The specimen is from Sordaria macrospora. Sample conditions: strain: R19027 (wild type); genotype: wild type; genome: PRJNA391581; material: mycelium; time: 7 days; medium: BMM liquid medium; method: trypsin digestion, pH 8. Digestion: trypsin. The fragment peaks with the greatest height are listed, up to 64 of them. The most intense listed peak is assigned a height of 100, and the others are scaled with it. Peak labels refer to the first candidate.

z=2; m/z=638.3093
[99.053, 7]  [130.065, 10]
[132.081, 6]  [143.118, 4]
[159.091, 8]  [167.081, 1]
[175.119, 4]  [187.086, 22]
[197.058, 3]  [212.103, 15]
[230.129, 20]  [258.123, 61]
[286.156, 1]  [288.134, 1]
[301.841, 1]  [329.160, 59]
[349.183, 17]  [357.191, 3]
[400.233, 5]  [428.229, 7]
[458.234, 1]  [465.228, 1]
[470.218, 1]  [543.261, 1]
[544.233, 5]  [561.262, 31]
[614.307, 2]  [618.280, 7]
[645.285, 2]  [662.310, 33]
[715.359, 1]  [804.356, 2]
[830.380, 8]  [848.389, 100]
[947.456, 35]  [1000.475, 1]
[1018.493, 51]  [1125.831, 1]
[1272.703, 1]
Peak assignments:
imm W	159.09
y1+	175.12
a2+	230.13
b2+	258.12
internal VW	286.16
internal WT	288.13
b3+	329.16
y3+	349.18
internal WAV	357.19
a4+	400.23
b4+	428.23
y8-H2O++	465.23
y5-NH3+	544.23
y5+	561.26
b5+	614.31
y6-NH3+	645.29
y6+	662.31
b6+	715.36
y7-H2O+	830.38
y7+	848.39
y8+	947.46
y9-H2O+	1000.48
y9+	1018.49
Best hit: AWAVWTPDSSR
Est. probability: 99%
Lower-ranked matches: none
Mods: none | Formula: C58H82N16O17 | Explained intensity: 84% | Cleavages seen: 7 of 10 | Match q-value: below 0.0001 | Organism: Sordaria macrospora | Termini: one end was not made by the enzyme | Residues whose order the peaks leave open: A1-W2, P7-D8